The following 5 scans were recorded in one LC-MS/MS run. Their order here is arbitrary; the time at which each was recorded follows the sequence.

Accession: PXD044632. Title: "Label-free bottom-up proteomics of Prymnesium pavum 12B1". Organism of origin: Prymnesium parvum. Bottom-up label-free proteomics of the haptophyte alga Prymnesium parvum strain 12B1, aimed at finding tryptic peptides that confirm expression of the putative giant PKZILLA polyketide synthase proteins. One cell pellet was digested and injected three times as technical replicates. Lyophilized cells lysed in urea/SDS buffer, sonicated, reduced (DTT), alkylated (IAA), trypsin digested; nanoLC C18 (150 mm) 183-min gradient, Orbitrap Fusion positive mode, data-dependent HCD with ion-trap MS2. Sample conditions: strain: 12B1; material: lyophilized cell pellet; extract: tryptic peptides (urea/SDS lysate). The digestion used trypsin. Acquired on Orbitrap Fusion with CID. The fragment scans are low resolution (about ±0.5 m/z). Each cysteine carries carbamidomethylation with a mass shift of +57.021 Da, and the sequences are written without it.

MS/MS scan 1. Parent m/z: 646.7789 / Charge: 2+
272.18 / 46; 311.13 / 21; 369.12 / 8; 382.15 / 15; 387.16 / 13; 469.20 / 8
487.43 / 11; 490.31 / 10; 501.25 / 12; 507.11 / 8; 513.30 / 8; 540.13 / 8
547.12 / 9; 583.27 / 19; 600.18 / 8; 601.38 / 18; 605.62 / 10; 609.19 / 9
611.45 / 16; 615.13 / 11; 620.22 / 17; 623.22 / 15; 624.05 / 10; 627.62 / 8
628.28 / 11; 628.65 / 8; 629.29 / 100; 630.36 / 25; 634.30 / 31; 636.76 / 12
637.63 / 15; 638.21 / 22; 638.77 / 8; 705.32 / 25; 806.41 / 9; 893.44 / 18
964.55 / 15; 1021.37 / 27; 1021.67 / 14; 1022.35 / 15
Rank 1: EAQASTASCDPR (99%)
Labelled peaks:
  272.18 y2
  311.13 b3-H2O
  382.15 b4-H2O
  387.16 y3
  469.20 b5-H2O
  487.43 b5
  547.12 y4
  634.30 y5
  637.63 parent-H2O++
  705.32 y6
  806.41 y7
  893.44 y8
  964.55 y9
  1021.37 b10
Retention time: 14.1 min

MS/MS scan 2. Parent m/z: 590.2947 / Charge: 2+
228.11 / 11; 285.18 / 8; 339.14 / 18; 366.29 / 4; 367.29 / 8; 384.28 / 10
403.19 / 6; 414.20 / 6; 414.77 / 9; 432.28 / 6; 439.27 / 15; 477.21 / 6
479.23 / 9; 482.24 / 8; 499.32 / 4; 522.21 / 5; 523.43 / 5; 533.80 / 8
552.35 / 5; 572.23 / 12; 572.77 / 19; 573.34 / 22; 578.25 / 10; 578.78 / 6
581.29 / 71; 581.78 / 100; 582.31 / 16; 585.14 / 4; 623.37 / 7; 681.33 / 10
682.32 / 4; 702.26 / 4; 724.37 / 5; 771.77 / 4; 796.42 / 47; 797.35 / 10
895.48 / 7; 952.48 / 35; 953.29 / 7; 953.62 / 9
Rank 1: LNGVDEIYEK (99%)
Labelled peaks:
  228.11 b2
  285.18 b3
  366.29 b4-H2O
  367.29 b4-NH3
  384.28 b4
  439.27 y3
  482.24 b5-NH3
  499.32 b5
  533.80 y9++
  552.35 y4
  581.78 parent-H2O++
  681.33 y5
  682.32 y5 iso1
  724.37 b7-NH3
  796.42 y6
  797.35 y6 iso1
  895.48 y7
  952.48 y8
  953.29 y8 iso1
Retention time: 59.0 min

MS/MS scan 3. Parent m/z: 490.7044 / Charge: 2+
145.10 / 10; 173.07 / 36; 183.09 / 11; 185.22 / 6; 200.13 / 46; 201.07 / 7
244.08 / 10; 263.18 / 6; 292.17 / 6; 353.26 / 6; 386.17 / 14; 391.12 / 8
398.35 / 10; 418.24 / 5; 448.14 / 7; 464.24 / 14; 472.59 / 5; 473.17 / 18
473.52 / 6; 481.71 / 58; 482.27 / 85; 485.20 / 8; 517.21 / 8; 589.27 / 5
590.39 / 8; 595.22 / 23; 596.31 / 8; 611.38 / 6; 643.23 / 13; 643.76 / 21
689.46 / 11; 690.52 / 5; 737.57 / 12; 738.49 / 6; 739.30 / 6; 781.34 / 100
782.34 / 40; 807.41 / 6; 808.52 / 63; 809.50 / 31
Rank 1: AQWMECR (90%)
Labelled peaks:
  183.09 b2-NH3
  200.13 b2
  386.17 b3
  391.12 y5++
  464.24 y3
  481.71 parent-H2O++
  517.21 b4
  595.22 y4
  596.31 y4 iso1
  781.34 y5
  782.34 y5 iso1
Retention time: 43.7 min

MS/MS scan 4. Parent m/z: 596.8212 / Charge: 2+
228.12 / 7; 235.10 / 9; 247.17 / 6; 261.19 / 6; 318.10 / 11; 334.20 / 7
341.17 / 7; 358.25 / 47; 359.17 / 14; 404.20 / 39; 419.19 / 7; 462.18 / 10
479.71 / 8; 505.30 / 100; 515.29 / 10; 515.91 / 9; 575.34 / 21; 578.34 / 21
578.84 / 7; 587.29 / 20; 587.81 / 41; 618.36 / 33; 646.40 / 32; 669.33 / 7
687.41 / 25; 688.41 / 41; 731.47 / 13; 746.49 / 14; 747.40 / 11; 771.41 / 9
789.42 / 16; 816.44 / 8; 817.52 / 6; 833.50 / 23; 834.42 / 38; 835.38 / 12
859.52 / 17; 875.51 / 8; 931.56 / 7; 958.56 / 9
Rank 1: YAVQLLTPCK (99%)
Labelled peaks:
  235.10 b2
  334.20 b3
  404.20 y3
  462.18 b4
  479.71 y8++
  505.30 y4
  515.29 y9++
  575.34 b5
  587.81 parent-H2O++
  618.36 y5
  688.41 b6
  731.47 y6
  771.41 b7-H2O
  789.42 b7
  859.52 y7
  958.56 y8
Retention time: 74.3 min

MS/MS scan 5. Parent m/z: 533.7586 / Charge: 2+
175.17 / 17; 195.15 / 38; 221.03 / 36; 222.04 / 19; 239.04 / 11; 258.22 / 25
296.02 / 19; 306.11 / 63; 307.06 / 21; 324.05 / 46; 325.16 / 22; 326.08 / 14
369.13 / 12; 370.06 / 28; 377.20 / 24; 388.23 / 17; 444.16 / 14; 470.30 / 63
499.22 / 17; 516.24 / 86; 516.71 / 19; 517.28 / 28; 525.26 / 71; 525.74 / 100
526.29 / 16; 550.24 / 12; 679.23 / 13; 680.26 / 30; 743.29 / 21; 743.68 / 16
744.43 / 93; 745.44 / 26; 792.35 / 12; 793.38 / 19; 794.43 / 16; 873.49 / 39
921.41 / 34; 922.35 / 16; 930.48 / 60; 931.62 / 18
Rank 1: HGEPEELQK (99%)
Labelled peaks:
  195.15 b2
  296.02 a3
  306.11 b3-H2O
  324.05 b3
  370.06 y3-H2O
  388.23 y3
  499.22 y4-H2O
  525.74 parent-NH3++
  550.24 b5
  679.23 b6
  743.29 y6
  792.35 b7
Retention time: 13.8 min